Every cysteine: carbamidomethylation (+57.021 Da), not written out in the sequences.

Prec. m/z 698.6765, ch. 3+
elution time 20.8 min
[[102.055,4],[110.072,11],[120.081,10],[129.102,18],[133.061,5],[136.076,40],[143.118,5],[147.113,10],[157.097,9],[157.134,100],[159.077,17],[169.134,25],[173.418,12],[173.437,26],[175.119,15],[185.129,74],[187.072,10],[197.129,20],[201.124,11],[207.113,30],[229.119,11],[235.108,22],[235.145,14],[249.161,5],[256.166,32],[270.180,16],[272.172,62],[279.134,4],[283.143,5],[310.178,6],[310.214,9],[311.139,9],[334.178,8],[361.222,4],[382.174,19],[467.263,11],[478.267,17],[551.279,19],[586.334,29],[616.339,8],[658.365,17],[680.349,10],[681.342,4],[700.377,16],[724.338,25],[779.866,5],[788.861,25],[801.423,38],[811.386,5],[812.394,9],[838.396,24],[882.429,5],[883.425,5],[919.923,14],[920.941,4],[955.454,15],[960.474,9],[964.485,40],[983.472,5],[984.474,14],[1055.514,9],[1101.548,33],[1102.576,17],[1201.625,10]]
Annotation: y1 +R at 175.119 | y3 +SV at 361.222 | y5 +PQ at 586.334 | y6 +N at 700.377 | y7 +T at 801.423 | y8 +Y at 964.485 | y9 +H at 1101.548 | y9(2+) at 551.279 | y12(2+) +SCV at 724.338 | y13(2+) +E at 788.861 | y14(2+) +V at 838.396 | y15(2+) +Y at 919.923 | y16(2+) +A at 955.454 | b2 +AL at 185.129 | b3 +A at 256.166 | y13-H2O(2+) at 779.866 | a2 at 157.134 | int(VE-CO) at 201.124 | int(AY-CO) at 207.113 | int(VE) at 229.119 | int(AY) at 235.108 | int(AYV) at 334.178 | imm(E) at 102.055 | imm(H) at 110.072 | imm(Y) at 136.076
Possible identities:
1. ALAYVESCVHYTNPQSVR - near certain, 99%
Molecular formula: C91H140N26O29S
Calculated monoisotopic mass: 2093.0000 Da
Share of listed intensity explained: 58%
Cleavages seen: 12 of 17
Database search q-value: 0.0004
Observed mass: 2093.008 Da
Order not fixed by the main ion series: A1-L2, S7-V9, P14-Q15, S16-V17

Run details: Sample origin: Arabidopsis thaliana. The sample: strain: T87 cell line; material: cultured cells; genotype: stably expressing 3xFLAG-10xHis-NRPE1 and GFP; extract: anti-FLAG affinity purified Pol V complex; medium: JPL3 medium. Digestion protease: trypsin. Instrument: Q Exactive (fragmentation by HCD).